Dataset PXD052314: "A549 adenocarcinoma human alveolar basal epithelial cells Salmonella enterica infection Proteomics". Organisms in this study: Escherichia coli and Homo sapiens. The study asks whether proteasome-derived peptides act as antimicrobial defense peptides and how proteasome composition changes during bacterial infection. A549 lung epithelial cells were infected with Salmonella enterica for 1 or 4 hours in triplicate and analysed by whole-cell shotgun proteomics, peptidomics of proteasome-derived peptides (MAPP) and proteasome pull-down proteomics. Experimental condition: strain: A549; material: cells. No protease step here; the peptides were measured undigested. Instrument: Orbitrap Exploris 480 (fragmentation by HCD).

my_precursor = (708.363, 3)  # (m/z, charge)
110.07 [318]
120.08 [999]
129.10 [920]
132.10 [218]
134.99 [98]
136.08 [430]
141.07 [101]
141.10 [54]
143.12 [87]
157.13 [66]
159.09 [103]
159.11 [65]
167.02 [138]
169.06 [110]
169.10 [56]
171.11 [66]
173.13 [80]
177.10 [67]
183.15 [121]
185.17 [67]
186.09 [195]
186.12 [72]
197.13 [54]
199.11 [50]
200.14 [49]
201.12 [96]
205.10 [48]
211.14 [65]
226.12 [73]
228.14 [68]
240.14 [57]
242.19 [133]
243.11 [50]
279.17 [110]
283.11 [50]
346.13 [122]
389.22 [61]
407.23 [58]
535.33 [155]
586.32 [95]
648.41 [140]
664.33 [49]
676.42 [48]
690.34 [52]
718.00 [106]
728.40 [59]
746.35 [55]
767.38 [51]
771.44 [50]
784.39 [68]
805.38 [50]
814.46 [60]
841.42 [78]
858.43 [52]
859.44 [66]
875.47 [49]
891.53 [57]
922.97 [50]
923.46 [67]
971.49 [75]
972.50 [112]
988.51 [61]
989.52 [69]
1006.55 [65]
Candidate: ANNQDKLGFEDGSVLKQFL
Estimated confidence: high
Modified residues: none
Share of listed intensity explained: 34%
Backbone bonds with an ion: 10 of 18
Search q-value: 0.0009
Protein match: Ubiquitin carboxyl-terminal hydrolase isozyme L1 (UCHL1, P09936)
Position in protein: 100-118
Species: Homo sapiens
Measured neutral mass: 2122.067 Da
Stretches of unproven order: A1-N2, N3-L7, F9-E10, G12-V14
Fragment annotation:
immonium F	120.08
y1	132.10
b2-NH3	169.06
b2	186.09
y2	279.17
b3-NH3	283.11
y3-H2O	389.22
y3	407.23
y4	535.33
y5	648.41
b7-NH3	767.38
b7	784.39
b8	841.42
y8	891.53
b17++	922.97
b17++ isotope	923.46
y9	1006.55